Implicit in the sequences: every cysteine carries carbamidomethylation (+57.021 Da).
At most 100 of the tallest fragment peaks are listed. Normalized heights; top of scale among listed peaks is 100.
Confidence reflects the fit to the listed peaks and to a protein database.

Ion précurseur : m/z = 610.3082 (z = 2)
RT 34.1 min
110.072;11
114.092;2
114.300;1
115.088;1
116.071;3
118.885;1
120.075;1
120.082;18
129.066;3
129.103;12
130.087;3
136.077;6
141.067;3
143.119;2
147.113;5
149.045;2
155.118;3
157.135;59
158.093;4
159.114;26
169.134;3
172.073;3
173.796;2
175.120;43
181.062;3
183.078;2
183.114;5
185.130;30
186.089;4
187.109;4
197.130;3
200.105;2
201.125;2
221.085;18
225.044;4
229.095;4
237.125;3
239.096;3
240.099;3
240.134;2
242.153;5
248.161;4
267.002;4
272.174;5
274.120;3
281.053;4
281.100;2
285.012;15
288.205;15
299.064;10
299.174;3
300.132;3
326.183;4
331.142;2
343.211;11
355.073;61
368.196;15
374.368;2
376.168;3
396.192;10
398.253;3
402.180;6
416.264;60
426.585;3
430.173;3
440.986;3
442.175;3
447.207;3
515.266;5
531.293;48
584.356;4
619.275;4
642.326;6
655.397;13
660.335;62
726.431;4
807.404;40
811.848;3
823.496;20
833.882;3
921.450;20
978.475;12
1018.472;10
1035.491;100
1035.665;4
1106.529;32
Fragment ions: 1035.491 y9+, 660.335 y5+, 416.264 y3+, 157.135 a2+, 531.293 y4+, 175.120 y1+, 807.404 y6+, 1106.529 y10+, 185.130 b2+, 921.450 y7+, 120.082 immonium F, 288.205 y2+, 978.475 y8+, 396.192 b5-NH3+, 1018.472 y9-NH3+, 642.326 y5-H2O+, 242.153 b3+, 158.093 y1-NH3+, 229.095 internal GGN, 186.089 internal AGG, 398.253 y3-H2O+, 299.174 b4+, 172.073 internal GN, 300.132 internal AGGN, 129.066 internal AG
Sequence: IAGGNFEDQLR - secure, 99%
PTMs: none | Matched intensity: 62% | Bonds covered: 10 of 10 | Stretches of unproven order: none

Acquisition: The sample originates from Homo sapiens. Frag. method: HCD.